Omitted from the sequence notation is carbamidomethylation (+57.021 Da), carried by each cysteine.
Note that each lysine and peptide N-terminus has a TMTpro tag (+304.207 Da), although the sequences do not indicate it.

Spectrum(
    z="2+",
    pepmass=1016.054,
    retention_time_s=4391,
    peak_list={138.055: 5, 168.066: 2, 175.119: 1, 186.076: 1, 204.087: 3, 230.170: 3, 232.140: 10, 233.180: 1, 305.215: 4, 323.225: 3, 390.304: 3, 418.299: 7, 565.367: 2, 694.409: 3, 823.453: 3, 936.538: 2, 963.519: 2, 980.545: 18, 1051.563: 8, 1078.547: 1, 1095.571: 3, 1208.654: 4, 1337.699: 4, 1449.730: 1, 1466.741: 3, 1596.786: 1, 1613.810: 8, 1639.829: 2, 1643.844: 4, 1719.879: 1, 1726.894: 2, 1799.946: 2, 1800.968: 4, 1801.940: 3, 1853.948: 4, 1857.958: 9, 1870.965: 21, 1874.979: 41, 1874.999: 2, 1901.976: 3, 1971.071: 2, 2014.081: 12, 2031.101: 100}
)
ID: LFEELDSNKDGR
Confidence: firm, 99%
Bond coverage: 8 of 11
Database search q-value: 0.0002
Peak identities: 175.119 = y1 +R | 232.140 = y2 +G | 980.545 = y6 | 1095.571 = y7 +D | 1208.654 = y8 +L | 1337.699 = y9 +E | 1466.741 = y10 +E | 1613.810 = y11 +F | 418.299 = b1 +L | 565.367 = b2 +F | 694.409 = b3 +E | 823.453 = b4 +E | 936.538 = b5 +L | 1051.563 = b6 +D | 963.519 = y6-NH3 | 1078.547 = y7-NH3 | 1596.786 = y11-NH3 | 390.304 = a1 | 2031.101 = prec | 305.215 = tag ion

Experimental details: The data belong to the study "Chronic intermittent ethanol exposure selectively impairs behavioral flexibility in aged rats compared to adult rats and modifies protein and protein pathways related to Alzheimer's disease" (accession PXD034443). This sample is of Rattus norvegicus origin. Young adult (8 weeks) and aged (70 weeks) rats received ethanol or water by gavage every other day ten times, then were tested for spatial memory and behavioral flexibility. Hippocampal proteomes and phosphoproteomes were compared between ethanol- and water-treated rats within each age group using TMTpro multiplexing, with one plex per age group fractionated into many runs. Experimental condition: material: hippocampus; time: young adult (8 weeks old at start); tmt mix: ethanol gavage and water gavage rats; fraction: 2. Enzymatic digestion was performed using trypsin. For these measurements the instrument was Q Exactive HF.